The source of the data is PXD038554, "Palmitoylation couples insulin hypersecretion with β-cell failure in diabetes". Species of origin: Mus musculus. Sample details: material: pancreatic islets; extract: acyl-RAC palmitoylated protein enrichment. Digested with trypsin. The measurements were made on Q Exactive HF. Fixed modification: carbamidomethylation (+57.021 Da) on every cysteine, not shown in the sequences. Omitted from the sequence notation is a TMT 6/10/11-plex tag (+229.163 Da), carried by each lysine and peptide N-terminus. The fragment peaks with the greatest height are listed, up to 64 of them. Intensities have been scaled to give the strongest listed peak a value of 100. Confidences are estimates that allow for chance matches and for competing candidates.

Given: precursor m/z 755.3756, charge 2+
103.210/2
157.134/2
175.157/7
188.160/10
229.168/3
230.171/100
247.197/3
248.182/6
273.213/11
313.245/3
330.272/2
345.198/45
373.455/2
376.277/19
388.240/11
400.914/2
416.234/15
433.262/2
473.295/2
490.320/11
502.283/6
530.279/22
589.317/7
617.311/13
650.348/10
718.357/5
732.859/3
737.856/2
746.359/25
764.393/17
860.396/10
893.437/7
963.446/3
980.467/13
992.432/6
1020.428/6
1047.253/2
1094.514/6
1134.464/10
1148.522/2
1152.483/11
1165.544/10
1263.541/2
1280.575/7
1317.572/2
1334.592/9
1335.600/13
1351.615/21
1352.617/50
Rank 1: DANSENCNK
Estimated confidence: 99%
Modified residues: only the fixed ones
Molecular formula: C54[13C]8H102N16[15N]2O23S
Calculated monoisotopic mass: 1508.7295 Da
Mass error: +4.7 ppm
Bond coverage: 8 of 8
Organism: Mus musculus
Measured neutral mass: 1508.737 Da
Order not shown by the fragments: none
Ions assigned: 230.171 [whole tag], 345.198 [b1], 746.359 [b5], 530.279 [b3], 376.277 [y1], 764.393 [y4], 416.234 [b2], 980.467 [y6], 617.311 [b4], 490.320 [y2], 388.240 [a2], 860.396 [b6], 650.348 [y3], 1165.544 [y8], 1134.464 [b8], 589.317 [a4], 893.437 [y5], 1094.514 [y7], 1020.428 [b7], 992.432 [a7], 502.283 [a3], 718.357 [a5], 963.446 [y6-NH3], 473.295 [y2-NH3], 1148.522 [y8-NH3]